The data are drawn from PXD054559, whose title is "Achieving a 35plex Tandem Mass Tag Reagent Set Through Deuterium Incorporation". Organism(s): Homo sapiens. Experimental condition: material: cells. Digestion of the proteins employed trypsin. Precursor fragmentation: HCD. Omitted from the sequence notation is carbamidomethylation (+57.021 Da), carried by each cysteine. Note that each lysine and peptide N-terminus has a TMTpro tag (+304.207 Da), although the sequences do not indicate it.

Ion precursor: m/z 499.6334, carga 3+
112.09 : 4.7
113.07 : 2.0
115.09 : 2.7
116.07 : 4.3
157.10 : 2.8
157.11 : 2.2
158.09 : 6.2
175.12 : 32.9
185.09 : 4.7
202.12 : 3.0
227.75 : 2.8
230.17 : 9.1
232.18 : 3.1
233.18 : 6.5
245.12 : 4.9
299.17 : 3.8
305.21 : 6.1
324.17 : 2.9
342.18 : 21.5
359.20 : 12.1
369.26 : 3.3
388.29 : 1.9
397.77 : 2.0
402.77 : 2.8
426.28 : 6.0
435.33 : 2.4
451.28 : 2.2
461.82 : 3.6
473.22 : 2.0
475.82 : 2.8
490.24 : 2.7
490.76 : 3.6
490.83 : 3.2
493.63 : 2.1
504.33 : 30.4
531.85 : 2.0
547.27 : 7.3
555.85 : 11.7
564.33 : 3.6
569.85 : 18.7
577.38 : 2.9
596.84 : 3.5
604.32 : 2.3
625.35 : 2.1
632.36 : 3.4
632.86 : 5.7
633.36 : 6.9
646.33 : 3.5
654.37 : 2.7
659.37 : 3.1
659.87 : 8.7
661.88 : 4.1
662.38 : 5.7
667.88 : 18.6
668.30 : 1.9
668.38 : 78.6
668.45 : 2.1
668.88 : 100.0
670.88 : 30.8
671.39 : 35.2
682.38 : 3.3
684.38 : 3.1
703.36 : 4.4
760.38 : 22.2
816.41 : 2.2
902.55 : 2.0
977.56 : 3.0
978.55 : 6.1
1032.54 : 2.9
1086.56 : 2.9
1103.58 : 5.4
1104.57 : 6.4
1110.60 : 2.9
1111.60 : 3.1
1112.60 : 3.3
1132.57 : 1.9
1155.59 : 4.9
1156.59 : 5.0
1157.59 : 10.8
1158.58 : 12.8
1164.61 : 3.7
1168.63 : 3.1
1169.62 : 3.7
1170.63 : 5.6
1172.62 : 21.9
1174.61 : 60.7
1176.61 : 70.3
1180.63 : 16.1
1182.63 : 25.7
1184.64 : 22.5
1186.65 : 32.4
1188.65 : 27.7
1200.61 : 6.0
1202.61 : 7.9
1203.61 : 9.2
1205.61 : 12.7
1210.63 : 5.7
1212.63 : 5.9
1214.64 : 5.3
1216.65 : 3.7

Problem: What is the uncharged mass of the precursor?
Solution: 1495.878 Da; that is (m/z − 1.00728) times 3.

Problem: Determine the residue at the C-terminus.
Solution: The residue is arginine (R).

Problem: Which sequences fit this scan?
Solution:
#1 KGGVGMPSR 99%

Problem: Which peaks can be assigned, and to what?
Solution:
mz,ion
175.12,y1+
359.20,y3+
490.24,y4+
547.27,y5+
646.33,y6+
703.36,y7+
760.38,y8+
369.26,b1++
397.77,b2++
426.28,b3++
475.82,b4++
504.33,b5++
569.85,b6++
157.11,y1-H2O+
158.09,y1-NH3+
245.12,y2-NH3+
342.18,y3-NH3+
473.22,y4-NH3+
493.63,prec-H2O+++
112.09,imm R-NH3
305.21,cleaved tag

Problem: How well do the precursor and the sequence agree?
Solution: Since the calculated m/z is 499.6336, the error works out to -0.4 ppm.